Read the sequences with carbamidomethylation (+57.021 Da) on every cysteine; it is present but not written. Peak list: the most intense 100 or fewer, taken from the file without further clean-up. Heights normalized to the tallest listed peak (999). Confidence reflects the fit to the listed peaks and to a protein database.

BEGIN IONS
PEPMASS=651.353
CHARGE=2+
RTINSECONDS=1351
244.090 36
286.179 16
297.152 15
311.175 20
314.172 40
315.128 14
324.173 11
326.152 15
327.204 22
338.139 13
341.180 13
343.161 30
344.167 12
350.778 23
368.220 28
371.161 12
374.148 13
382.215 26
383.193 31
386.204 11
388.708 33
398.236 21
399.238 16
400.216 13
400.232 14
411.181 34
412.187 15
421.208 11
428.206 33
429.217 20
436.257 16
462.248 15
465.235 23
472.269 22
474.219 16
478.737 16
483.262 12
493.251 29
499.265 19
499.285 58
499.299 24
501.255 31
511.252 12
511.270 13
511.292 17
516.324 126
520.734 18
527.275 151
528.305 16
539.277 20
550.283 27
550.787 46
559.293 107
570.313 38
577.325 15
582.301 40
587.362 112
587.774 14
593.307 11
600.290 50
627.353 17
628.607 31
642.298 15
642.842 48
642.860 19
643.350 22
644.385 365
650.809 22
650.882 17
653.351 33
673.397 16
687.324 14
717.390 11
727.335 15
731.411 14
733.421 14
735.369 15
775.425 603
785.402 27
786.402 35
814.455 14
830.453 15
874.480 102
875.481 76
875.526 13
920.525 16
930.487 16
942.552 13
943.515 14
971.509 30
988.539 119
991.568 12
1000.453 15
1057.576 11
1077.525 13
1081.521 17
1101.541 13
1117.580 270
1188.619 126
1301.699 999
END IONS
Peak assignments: 516.324 (y(4)) | 587.362 (y(5)) | 644.385 (y(6)) | 775.425 (y(7)) | 988.539 (y(9)) | 1117.580 (y(10)) | 559.293 (y(10)^2) | 1188.619 (y(11)) | 314.172 (b(3)) | 527.275 (b(5)) | 400.232 (y(3)-NH3) | 499.299 (y(4)-NH3) | 627.353 (y(6)-NH3) | 971.509 (y(9)-NH3) | 550.283 (y(10)-H2O^2) | 550.787 (y(10)-NH3^2) | 411.181 (b(4)-NH3) | 286.179 (a(3)) | 499.285 (a(5)) | 642.842 (precursor-NH3^2) | 1301.699 (precursor) | 315.128 (internal AEN) | 343.161 (internal ENV) | 344.167 (internal ENV M+1) | 412.187 (b(4)-NH3 M+1) | 643.350 (precursor-NH3^2 M+1)
Possible sequences: {"LAENVMGAVNKR": "high"}
Modified residues: none
Formula: C54H96N18O17S
Monoisotopic mass: 1300.6922 Da
Share of listed intensity explained: 69%
Cleavages seen: 7 of 11
Source protein: Uncharacterized protein (CCNA_00236, A0A0H3C339)
Residues whose order the peaks leave open: N4-V5, V9-R12

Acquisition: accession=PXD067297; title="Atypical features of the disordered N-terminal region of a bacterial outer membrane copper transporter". Taxonomy: Caulobacter vibrioides NA1000. The sample was digested using trypsin. Which instrument? timsTOF Pro.